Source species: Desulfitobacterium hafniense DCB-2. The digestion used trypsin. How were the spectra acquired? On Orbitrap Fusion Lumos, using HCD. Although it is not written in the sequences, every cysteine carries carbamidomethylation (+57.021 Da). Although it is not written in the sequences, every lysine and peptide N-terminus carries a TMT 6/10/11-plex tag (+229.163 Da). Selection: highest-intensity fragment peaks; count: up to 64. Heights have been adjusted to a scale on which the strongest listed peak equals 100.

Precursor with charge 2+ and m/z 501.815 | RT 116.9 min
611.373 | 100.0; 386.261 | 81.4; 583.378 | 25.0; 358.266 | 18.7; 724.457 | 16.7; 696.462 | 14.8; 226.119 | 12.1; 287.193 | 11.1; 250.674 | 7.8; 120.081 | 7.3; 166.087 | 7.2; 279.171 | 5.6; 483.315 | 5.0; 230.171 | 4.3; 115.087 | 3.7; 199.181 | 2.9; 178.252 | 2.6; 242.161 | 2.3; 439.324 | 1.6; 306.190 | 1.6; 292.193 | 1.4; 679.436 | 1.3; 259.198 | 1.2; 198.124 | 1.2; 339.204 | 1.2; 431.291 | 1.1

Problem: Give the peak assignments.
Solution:
120.08	immonium F
166.09	y1
198.12	int PQ-CO
226.12	int PQ
230.17	cleaved tag
259.20	a1
279.17	y2
287.19	b1
339.20	int PQI
358.27	a2
386.26	b2
483.32	b3
583.38	a4
611.37	b4
696.46	a5
724.46	b5

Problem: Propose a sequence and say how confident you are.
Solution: GVPQILF (high, 99%)

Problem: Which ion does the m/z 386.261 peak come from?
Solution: m/z 386.261 represents b2, namely the first 2 residues (GV), charge 1+.

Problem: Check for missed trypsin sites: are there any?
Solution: There are none.

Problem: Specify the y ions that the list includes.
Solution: y1 and y2.

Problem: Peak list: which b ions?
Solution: b1, b2, b3, b4 and b5.